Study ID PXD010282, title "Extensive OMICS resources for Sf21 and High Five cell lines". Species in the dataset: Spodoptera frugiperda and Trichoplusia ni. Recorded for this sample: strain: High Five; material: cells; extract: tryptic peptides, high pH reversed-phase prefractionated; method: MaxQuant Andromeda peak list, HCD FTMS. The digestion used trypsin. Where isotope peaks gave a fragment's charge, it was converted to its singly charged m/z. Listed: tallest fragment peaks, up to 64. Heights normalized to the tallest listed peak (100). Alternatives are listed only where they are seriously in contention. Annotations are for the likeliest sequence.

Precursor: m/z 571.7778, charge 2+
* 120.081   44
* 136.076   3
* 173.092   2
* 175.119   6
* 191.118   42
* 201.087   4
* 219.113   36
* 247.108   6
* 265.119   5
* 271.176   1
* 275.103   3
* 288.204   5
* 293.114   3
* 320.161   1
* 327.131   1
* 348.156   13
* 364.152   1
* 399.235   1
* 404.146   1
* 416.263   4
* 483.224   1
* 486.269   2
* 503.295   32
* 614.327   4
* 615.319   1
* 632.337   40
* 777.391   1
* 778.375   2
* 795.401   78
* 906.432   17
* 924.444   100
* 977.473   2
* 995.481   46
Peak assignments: 924.44 y7+ | 795.40 y6+ | 995.48 y8+ | 120.08 immonium F | 191.12 a2+ | 632.34 y5+ | 219.11 b2+ | 503.30 y4+ | 906.43 y7-H2O+ | 348.16 b3+ | 175.12 y1+ | 265.12 internal EY-CO | 288.20 y2+ | 201.09 internal AE | 416.26 y3+ | 614.33 y5-H2O+ | 293.11 internal EY | 275.10 internal EY-H2O | 136.08 immonium Y | 977.47 y8-H2O+ | 173.09 internal AE-CO | 486.27 y4-NH3+ | 778.38 y6-NH3+ | 320.16 a3+ | 364.15 internal AEY | 271.18 y2-NH3+ | 777.39 y6-H2O+ | 399.24 y3-NH3+
Proposed peptide: FAEYESQLR - 99%
PTMs: none; Chemical formula: C51H75N13O17; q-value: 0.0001; Measured neutral mass: 1141.541 Da